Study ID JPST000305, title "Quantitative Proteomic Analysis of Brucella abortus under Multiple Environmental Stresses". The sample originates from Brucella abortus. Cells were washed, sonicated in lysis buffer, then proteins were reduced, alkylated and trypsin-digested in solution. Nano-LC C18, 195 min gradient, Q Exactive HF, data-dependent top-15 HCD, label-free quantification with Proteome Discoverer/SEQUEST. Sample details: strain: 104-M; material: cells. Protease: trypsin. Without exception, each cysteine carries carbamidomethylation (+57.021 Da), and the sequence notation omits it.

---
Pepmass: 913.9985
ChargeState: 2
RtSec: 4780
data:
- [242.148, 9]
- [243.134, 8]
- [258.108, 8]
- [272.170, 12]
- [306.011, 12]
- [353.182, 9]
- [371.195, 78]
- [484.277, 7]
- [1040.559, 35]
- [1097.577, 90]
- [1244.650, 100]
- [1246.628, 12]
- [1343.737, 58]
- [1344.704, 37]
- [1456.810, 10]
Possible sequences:
* IEQIVFGPYTFFIPR: 99%
PTMs: none; Molecular formula: C91H131N19O21; Mass error: +3.1 ppm; Explained intensity: 86%; From protein: Flagellar transcriptional regulator FtcR (BruAb1_1512, Q57BZ4); Organism: Brucella abortus; Residues whose order the peaks leave open: I1-E2, P8-I13, P14-R15
Labelled peaks:
  1244.65 y10
  1097.58 y9
  371.20 b3
  1343.74 y11
  1040.56 y8
  272.17 y2
  1456.81 y12
  353.18 b3-H2O
  243.13 b2
  258.11 internal EQ
  484.28 b4